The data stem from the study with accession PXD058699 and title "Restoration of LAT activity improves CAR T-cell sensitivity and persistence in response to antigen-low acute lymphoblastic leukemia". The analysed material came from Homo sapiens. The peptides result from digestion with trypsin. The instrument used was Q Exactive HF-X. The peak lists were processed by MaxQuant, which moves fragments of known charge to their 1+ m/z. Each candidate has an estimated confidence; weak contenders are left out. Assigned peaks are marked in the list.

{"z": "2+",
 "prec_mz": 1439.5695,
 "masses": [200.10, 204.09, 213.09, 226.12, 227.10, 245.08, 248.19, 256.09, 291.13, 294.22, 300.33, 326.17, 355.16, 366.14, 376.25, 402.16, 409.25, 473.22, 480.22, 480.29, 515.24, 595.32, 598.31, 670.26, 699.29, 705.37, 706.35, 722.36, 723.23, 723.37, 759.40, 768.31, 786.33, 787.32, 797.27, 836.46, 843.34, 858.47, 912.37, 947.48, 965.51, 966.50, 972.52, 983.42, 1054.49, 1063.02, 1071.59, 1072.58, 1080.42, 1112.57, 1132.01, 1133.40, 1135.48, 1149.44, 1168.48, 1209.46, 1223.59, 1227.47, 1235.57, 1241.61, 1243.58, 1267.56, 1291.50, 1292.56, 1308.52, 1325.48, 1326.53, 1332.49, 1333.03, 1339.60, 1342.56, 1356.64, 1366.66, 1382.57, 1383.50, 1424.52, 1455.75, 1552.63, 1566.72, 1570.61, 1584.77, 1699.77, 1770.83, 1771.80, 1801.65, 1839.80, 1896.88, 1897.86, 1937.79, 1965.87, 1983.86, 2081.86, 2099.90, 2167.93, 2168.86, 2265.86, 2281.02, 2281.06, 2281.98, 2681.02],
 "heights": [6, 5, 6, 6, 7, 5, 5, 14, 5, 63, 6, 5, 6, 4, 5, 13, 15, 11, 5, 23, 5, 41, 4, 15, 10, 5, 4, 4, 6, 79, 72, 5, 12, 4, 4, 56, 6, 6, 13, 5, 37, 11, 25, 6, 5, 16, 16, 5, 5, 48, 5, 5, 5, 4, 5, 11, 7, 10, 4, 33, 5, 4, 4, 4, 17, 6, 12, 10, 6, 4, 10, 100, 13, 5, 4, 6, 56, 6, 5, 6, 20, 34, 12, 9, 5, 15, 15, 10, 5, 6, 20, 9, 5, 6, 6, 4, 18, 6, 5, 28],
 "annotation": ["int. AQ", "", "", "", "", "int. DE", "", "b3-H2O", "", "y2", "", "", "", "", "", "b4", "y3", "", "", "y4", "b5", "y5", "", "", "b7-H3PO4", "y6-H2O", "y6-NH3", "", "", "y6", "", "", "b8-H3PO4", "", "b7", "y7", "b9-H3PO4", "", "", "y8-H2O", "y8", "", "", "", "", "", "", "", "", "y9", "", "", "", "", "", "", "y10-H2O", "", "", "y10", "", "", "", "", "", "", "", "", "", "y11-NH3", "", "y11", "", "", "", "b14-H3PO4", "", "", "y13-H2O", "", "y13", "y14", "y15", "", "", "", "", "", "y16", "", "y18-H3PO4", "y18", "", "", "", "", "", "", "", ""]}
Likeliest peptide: DSAQLS(+79.97)DSGS(+79.97)ADEVDEFEIQDADIR(+6.02) (probable)
Formula: C104[13C]6H172N30O56P2 | Calculated monoisotopic mass: 2877.1210 Da | Share of listed intensity explained: 52% | Backbone bonds with an ion: 17 of 24 | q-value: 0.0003 | Source protein: Run domain Beclin-1-interacting and cysteine-rich domain-containing protein (RUBCN, Q92622) | Position in protein: 576-600 | Neutral mass: 2877.124 Da | Residues whose order the peaks leave open: D1-Q4, S6-D7, S8-G9, E13-V14, I24-R25